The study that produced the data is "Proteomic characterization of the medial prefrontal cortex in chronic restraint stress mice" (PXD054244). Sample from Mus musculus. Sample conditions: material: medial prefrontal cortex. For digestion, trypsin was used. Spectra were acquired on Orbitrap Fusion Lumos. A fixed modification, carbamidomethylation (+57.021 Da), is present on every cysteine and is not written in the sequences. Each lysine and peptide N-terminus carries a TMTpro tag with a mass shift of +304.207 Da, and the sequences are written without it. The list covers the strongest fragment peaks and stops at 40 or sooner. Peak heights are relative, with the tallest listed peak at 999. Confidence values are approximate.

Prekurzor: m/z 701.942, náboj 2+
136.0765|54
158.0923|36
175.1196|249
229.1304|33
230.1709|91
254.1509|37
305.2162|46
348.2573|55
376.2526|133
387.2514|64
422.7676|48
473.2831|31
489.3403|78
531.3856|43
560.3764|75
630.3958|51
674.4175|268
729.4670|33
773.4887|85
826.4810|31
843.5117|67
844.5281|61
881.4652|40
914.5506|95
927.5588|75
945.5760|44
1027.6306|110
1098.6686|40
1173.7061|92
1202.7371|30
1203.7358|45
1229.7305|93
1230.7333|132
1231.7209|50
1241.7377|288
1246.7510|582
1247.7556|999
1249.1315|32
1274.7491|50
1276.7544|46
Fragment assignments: {"y1 +R": 175.1196, "y6": 630.3958, "y7 +V": 729.4670, "y8 +N": 843.5117, "y9 +A": 914.5506, "y10 +L": 1027.6306, "b1 +A": 376.2526, "b2 +L": 489.3403, "b3 +A": 560.3764, "b4 +N": 674.4175, "b5 +V": 773.4887, "b6 +A": 844.5281, "b7 +T": 945.5760, "y1-NH3": 158.0923, "y2-NH3": 229.1304, "y8-NH3": 826.4810, "b7-H2O": 927.5588, "a1": 348.2573, "tag ion": 305.2162}
Proposed peptides:
* ALANVATVLAR (prob. 99%)
Calculated monoisotopic mass: 1401.8628 Da | Bond coverage: 8 of 10 | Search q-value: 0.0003 | Species: Mus musculus